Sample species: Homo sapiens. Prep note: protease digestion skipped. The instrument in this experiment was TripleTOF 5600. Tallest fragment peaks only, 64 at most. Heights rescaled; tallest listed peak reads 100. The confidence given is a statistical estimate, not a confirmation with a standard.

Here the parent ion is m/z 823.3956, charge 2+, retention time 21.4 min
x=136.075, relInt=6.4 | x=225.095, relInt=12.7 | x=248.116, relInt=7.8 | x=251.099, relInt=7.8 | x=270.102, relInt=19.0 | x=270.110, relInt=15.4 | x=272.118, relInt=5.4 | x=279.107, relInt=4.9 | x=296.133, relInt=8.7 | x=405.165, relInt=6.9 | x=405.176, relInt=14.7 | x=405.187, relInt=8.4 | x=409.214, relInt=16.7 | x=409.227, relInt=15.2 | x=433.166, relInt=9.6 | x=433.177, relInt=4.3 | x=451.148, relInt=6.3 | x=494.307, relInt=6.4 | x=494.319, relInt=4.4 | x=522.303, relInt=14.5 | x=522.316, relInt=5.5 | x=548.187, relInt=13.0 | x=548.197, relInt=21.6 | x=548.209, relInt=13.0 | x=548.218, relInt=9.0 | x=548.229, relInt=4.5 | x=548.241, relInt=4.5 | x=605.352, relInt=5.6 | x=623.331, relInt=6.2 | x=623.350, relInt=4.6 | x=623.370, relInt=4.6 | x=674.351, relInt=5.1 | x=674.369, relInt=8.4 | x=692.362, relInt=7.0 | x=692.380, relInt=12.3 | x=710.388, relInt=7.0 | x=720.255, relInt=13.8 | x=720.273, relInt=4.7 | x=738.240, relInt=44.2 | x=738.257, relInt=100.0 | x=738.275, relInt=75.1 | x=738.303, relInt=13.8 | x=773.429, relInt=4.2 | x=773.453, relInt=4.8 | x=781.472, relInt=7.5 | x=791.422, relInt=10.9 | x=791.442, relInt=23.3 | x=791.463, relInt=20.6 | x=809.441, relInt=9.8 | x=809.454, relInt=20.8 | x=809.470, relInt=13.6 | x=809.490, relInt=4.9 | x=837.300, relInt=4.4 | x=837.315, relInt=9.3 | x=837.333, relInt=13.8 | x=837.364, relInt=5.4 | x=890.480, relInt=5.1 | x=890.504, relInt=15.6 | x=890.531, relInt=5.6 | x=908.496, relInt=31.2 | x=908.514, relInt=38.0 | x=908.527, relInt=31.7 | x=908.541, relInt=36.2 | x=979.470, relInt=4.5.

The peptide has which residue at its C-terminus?
Aspartate, symbol D.

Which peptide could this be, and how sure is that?
1) HSALITSVVPGDYDGD | 99%

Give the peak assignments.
[(738.257, "y7"), (908.514, "b9"), (791.442, "b8-18"), (548.197, "internal-PGDYD"), (809.454, "b8"), (409.214, "b4"), (890.504, "b9-18"), (270.110, "internal-PGD"), (522.303, "b5"), (720.255, "y7-18"), (837.333, "y8"), (225.095, "b2"), (692.380, "b7-18"), (433.166, "internal-PGDY"), (296.133, "b3"), (710.388, "b7"), (136.075, "Imm-Y"), (494.307, "a5"), (451.148, "y4-18"), (605.352, "b6-18"), (623.350, "b6")]

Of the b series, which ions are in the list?
b2, b3, b4, b5, b6, b7, b8 and b9.

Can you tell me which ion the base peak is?
m/z 738.257 is identified as y7, representing the last 7 residues (PGDYDGD), charge 1+.